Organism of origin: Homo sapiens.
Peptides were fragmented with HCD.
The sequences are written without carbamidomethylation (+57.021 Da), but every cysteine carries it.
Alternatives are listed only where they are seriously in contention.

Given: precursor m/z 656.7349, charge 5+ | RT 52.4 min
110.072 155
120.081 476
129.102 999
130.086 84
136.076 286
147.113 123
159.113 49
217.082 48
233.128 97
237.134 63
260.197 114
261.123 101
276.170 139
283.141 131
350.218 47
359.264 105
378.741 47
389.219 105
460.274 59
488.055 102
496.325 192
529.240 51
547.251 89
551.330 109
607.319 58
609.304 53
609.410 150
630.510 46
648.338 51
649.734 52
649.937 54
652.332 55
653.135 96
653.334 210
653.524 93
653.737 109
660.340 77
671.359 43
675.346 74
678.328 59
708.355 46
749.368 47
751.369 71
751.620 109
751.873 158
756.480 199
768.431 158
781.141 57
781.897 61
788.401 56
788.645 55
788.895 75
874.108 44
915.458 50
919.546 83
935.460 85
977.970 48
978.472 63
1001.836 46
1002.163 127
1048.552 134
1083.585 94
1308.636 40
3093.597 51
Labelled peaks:
* 147.11 = y1 +K
* 260.20 = y2 +L
* 359.26 = y3 +V
* 496.33 = y4 +H
* 609.41 = y5 +I
* 756.48 = y6 +F
* 378.74 = y6++
* 919.55 = y7 +Y
* 460.27 = y7++
* 609.30 = b5
* 129.10 = y1-H2O
* 130.09 = y1-NH3
* 653.14 = p-H2O^5
* 653.33 = p-NH3^5
* 283.14 = internal-PGQ
* 350.22 = internal-IHV
* 389.22 = internal-KPY
* 547.25 = internal-PGQTY
* 660.34 = internal-PGQTYI
* 110.07 = imm H
* 120.08 = imm F
* 136.08 = imm Y
Candidate peptides:
  (carb)-Q(deam)HSVLGDFKPYKPGQTYIPCYFIHVLK 45%
  (carb)-QHSVLGDFKPYKPGQ(deam)TYIPCYFIHVLK 25%
  (carb)-QHSVLGDFKPYKPGQTYIPCYFIHVLK selected as M+1 20%
Protein: Glycine N-methyltransferase (GNMT, Q14749) | Residues: 266-292 | Protein's organism: Homo sapiens